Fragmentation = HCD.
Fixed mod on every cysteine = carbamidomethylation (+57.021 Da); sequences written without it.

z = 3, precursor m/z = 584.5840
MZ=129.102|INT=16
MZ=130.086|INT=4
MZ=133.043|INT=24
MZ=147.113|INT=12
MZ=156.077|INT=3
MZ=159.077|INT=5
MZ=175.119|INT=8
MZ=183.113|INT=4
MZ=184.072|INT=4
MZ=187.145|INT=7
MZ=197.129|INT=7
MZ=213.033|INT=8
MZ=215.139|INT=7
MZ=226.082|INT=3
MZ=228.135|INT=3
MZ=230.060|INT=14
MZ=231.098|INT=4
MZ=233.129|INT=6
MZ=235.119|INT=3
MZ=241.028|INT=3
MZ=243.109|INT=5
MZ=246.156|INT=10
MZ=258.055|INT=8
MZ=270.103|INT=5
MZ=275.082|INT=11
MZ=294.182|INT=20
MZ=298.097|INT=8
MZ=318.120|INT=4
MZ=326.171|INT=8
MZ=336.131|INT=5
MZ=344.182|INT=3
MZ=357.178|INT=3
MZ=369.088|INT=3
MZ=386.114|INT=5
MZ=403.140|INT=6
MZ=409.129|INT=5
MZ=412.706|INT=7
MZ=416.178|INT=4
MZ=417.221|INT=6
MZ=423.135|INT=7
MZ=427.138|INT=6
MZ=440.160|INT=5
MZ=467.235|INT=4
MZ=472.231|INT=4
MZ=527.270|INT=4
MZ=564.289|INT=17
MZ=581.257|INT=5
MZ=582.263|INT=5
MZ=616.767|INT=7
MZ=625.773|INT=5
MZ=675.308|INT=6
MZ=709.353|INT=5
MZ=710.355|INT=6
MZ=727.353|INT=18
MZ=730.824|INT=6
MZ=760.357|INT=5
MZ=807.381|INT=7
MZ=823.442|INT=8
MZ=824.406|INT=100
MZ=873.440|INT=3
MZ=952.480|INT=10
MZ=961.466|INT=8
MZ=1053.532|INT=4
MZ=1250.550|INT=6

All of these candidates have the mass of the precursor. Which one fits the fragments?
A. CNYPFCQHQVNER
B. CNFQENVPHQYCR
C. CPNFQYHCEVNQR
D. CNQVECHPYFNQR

Answer: D

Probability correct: 99%
Identified fragments: 175.119 is y1; 417.221 is y3; 564.289 is y4; 727.353 is y5; 824.406 is y6; 412.706 is y6^2+; 961.466 is y7; 1250.550 is y9; 625.773 is y9^2+; 675.308 is y10^2+; 275.082 is b2; 403.140 is b3; 807.381 is y6-NH3; 616.767 is y9-H2O^2+; 730.824 is y11-NH3^2+; 258.055 is b2-NH3; 386.114 is b3-NH3; 133.043 is a1; 228.135 is internal QV; 235.119 is internal HP; 243.109 is internal NQ; 270.103 is internal CH-CO; 298.097 is internal CH; 357.178 is internal QVE; 409.129 is internal ECH-H2O; 427.138 is internal ECH